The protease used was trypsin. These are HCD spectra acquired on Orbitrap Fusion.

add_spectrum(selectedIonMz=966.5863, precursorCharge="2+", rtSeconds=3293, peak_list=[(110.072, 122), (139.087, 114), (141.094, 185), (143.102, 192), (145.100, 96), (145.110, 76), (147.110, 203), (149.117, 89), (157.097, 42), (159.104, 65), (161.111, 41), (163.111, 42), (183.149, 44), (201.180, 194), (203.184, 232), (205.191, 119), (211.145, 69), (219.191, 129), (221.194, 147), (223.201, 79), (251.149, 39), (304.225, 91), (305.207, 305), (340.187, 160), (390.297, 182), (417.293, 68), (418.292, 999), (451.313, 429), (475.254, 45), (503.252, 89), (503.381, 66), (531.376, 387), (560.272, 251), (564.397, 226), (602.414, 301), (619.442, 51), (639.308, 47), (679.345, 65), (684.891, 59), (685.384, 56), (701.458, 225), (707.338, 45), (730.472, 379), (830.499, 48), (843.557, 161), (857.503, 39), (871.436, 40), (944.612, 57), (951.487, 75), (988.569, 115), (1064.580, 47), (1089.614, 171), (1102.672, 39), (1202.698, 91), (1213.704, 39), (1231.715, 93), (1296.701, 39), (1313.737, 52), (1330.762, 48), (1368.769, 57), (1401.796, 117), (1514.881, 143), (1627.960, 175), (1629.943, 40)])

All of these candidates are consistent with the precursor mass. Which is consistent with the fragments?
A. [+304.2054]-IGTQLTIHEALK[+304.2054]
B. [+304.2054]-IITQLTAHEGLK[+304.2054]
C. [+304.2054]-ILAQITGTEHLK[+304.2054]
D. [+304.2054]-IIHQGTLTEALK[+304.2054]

C, sequence [+304.2054]-ILAQITGTEHLK[+304.2054].

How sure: 99%
Explained peaks: 451.313 y1, 564.397 y2, 701.458 y3, 830.499 y4, 988.569 y6, 1089.614 y7, 1202.698 y8, 1330.762 y9, 1401.796 y10, 1514.881 y11, 418.292 b1, 531.376 b2, 602.414 b3, 730.472 b4, 843.557 b5, 944.612 b6, 1102.672 b8, 1231.715 b9, 1368.769 b10, 684.891 b10++, 1313.737 y9-NH3, 1213.704 b9-H2O, 390.297 a1, 503.381 a2, 251.149 internal-HL, 110.072 imm H